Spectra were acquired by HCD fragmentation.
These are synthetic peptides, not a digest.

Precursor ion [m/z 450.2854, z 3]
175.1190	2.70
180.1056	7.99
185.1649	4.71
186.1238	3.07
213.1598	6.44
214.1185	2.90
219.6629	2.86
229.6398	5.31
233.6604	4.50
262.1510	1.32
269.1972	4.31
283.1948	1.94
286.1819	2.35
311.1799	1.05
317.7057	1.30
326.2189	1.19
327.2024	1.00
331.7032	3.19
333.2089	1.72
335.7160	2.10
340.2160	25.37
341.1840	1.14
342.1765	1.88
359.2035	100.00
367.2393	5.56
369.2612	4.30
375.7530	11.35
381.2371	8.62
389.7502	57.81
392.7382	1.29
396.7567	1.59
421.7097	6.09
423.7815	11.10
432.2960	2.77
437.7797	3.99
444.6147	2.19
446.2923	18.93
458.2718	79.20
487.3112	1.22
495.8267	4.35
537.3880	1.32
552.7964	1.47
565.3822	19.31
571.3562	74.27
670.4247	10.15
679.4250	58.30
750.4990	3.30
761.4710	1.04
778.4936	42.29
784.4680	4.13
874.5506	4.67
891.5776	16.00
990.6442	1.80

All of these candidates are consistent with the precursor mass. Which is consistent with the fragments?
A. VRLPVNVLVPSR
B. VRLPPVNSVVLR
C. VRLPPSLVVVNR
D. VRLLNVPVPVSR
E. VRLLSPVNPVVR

Selected: A, VRLPVNVLVPSR. Matched b and y ions stand at 24 for A, 3 for B, 3 for C, 8 for D and 2 for E.

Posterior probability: 0.99
Peak labels:
175.1190 y1
262.1510 y2
359.2035 y3
180.1056 y3^2+
458.2718 y4
229.6398 y4^2+
571.3562 y5
286.1819 y5^2+
670.4247 y6
335.7160 y6^2+
784.4680 y7
392.7382 y7^2+
369.2612 b3
233.6604 b4^2+
565.3822 b5
283.1948 b5^2+
679.4250 b6
340.2160 b6^2+
778.4936 b7
389.7502 b7^2+
891.5776 b8
446.2923 b8^2+
990.6442 b9
495.8267 b9^2+
342.1765 y3-NH3
327.2024 y6-NH3^2+
331.7032 b6-NH3^2+
761.4710 b7-NH3
381.2371 b7-NH3^2+
874.5506 b8-NH3
437.7797 b8-NH3^2+
487.3112 b9-NH3^2+
537.3880 a5
750.4990 a7
444.6147 precursor-NH3^3+
185.1649 VL-CO internal
186.1238 VN-CO internal
213.1598 VL internal
214.1185 VN internal